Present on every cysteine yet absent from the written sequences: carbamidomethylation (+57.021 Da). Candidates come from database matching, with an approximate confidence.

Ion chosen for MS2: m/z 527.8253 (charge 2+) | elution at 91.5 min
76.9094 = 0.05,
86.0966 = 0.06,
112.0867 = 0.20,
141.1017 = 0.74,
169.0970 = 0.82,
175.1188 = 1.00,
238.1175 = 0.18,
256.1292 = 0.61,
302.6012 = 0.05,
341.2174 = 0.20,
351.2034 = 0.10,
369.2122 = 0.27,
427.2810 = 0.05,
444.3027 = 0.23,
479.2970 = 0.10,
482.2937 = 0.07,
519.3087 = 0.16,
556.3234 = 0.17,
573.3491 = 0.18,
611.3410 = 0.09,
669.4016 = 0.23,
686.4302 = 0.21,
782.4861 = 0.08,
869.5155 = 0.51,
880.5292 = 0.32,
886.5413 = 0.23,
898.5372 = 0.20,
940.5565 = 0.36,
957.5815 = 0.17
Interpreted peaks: 86.0966 is immonium L/I, 112.0867 is immonium R-NH3, 141.1017 is a2, 169.0970 is b2, 175.1188 is y1, 238.1175 is b3-H2O, 256.1292 is b3, 341.2174 is a4, 351.2034 is b4-H2O, 369.2122 is b4, 427.2810 is y3-NH3, 444.3027 is y3, 479.2970 is y8++, 482.2937 is b5, 519.3087 is parent-NH3++, 556.3234 is y4-NH3, 573.3491 is y4, 611.3410 is b6, 669.4016 is y5-NH3, 686.4302 is y5, 782.4861 is y6-NH3, 869.5155 is y7-NH3, 880.5292 is b8, 886.5413 is y7, 940.5565 is y8-NH3, 957.5815 is y8
Rank 1: PASLIELRR
Assignment confidence: high
Monoisotopic mass: 1053.6295 Da
Mass error: +6.2 ppm
Order not shown by the fragments: L7-R8

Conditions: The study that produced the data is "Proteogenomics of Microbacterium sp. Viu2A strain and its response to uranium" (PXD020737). The sample was taken from Microbacterium sp. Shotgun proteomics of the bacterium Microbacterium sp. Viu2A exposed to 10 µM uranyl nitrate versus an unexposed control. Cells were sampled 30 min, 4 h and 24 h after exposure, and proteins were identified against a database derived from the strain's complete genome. Experimental condition: strain: Viu2A. The proteins had been digested by trypsin. Instrument of acquisition: Q Exactive HF.